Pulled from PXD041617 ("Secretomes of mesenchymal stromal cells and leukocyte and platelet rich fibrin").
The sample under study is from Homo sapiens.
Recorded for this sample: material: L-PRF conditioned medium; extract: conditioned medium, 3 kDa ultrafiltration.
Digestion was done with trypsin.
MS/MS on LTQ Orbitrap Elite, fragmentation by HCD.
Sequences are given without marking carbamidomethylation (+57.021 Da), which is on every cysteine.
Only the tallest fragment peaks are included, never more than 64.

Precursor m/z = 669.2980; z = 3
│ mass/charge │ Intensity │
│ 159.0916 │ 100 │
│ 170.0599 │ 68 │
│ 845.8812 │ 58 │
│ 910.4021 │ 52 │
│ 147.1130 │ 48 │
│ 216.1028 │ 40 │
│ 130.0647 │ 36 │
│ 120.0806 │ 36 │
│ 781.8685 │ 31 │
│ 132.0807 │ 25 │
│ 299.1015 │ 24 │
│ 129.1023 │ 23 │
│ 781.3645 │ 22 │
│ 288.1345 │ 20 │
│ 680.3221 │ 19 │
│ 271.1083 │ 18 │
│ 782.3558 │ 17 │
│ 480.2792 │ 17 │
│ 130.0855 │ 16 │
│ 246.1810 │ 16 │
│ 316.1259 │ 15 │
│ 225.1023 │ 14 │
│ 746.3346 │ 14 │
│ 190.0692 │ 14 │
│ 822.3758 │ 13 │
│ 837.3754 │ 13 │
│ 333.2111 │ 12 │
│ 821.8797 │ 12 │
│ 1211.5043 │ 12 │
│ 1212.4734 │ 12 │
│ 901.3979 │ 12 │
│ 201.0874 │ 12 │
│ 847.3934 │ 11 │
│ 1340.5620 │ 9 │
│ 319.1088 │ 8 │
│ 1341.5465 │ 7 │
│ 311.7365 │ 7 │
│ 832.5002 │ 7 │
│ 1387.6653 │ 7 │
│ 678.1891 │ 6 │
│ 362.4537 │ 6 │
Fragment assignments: imm W = 159.0916 | y14++ = 845.8812 | y15++ = 910.4021 | y1 = 147.1130 | imm F = 120.0806 | y13++ isotope = 781.8685 | y1-H2O = 129.1023 | y13++ = 781.3645 | a2 = 288.1345 | y11++ = 680.3221 | y4 = 480.2792 | y1-NH3 = 130.0855 | y2 = 246.1810 | b2 = 316.1259 | y14-NH3++ = 837.3754 | y3 = 333.2111 | y15-H2O++ = 901.3979 | internal EA = 201.0874
What it could be:
- WEEAMSRFCEAEFSVK: very high, 99%
Modifications: only the fixed ones; Calculated mass: 2004.8710 Da; Precursor error: +0.6 ppm; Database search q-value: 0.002; Source protein: Extracellular matrix protein 1 (ECM1, Q16610); Precursor neutral mass: 2004.872 Da; Order not fixed by the main ion series: A4-M5, S6-E12